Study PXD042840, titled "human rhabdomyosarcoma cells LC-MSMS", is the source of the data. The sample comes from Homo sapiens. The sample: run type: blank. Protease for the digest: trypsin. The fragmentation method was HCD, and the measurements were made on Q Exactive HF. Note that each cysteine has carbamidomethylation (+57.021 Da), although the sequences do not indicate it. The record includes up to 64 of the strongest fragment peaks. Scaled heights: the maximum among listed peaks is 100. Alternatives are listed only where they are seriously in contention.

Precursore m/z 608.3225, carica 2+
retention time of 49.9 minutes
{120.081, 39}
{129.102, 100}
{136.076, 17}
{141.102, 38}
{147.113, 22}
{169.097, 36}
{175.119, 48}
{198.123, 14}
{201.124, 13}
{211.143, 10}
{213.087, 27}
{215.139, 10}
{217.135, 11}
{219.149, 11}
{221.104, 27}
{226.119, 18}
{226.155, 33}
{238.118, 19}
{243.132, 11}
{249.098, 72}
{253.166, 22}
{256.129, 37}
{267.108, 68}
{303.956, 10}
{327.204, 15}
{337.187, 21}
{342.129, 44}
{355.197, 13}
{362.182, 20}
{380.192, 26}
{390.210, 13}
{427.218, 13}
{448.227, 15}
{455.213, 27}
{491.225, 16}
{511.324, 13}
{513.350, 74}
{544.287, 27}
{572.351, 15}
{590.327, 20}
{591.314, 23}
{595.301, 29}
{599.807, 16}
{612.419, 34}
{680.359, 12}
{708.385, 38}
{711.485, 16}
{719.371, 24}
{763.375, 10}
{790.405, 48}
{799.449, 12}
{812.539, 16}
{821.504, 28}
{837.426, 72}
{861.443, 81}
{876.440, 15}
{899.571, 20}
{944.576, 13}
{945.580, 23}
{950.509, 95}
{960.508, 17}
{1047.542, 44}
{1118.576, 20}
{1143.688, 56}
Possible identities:
1. PASVAAESLAGSR 99%
Mods: none
Calculated mass: 1214.6255 Da
Intensity explained: 27%
Bonds covered: 9 of 12
Protein: Exosome complex component RRP40 (EXOSC3, Q9NQT5)
Protein positions: 4-16
Protein's organism: Homo sapiens
Precursor neutral mass: 1214.630 Da
Residues the ladder does not order: S8-L9, A10-S12
Peaks accounted for: 175.12 y1+, 390.21 y4+, 590.33 y6+, 719.37 y7+, 790.41 y8+, 861.44 y9+, 960.51 y10+, 1047.54 y11+, 1118.58 y12+, 169.10 b2+, 256.13 b3+, 355.20 b4+, 238.12 b3-H2O+, 337.19 b4-H2O+, 141.10 a2+, 327.20 a4+, 599.81 p-NH3++